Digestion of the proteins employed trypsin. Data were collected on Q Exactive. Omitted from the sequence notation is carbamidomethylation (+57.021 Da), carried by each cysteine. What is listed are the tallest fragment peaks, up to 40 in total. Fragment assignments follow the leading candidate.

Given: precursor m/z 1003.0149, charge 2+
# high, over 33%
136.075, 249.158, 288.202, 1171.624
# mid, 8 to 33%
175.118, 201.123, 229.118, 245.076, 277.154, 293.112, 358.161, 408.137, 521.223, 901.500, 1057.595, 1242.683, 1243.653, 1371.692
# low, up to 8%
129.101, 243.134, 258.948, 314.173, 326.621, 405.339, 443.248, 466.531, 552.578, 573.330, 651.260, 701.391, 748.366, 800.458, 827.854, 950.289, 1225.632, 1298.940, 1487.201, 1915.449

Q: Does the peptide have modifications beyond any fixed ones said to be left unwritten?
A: The answer is no.

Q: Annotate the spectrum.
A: 175.118 -> y1 | 288.202 -> y2 | 573.330 -> y5 | 701.391 -> y6 | 800.458 -> y7 | 901.500 -> y8 | 1057.595 -> y10 | 1171.624 -> y11 | 1242.683 -> y12 | 277.154 -> b2 | 521.223 -> b4 | 1225.632 -> y12-NH3 | 249.158 -> a2 | 201.123 -> internal VT | 229.118 -> internal DL | 243.134 -> internal LE | 245.076 -> internal ED | 293.112 -> internal YE | 358.161 -> internal EDL | 408.137 -> internal YED | 136.075 -> immonium Y

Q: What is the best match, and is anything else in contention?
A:
1) IYEDLEANGVTVQAVDIR	0.99

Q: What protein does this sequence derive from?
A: D-isomer specific 2-hydroxyacid dehydrogenase NAD-binding domain-containing protein (HMPREF9195_01354, A0AA87NUD9, Treponema medium), residues 165 to 182.

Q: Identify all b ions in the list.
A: b2 and b4.

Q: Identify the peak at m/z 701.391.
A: m/z 701.391 is labelled y6, which refers to the last 6 residues (QAVDIR), charge 1+.